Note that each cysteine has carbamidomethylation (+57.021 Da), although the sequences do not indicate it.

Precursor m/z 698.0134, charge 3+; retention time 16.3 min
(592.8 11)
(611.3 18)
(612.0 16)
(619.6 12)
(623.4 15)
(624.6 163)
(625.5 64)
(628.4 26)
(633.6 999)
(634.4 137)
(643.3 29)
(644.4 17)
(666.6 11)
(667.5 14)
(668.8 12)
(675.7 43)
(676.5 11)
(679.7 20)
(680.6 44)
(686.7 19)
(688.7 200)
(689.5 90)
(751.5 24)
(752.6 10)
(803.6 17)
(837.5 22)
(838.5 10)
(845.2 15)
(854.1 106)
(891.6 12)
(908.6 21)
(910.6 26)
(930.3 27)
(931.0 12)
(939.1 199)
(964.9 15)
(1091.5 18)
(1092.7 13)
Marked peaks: y8 (837.5), y9 +A (908.6), y17++ (854.1), y18++ +I (910.6), y19++ +G (939.1), b13++ (628.4), y8 iso1 (838.5)
Best candidate: SKGITCASAGNHAQGVAYTAK
Match confidence: 90%
Other possibilities: -
Mods: only the fixed ones
Elemental formula: C87H142N28O30S
Error: +0.8 ppm
Matched intensity: 16%
Residues whose order the peaks leave open: S1-K2, T5-H12, Q14-K21

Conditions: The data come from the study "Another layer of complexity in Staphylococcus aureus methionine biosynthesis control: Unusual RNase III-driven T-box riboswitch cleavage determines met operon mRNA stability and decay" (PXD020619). Material from Staphylococcus aureus subsp. aureus str. Newman was analysed. The sample: strain: Newman; material: cells; medium: chemically defined medium without methionine; treatment: methionine addition after methionine deprivation; dose: 10 mM methionine; time: 60 min after methionine addition; method: Orbitrap Elite, label-free. Protease: trypsin. Fragmentation: CID. MS2 resolution: low (0.5 m/z tolerance).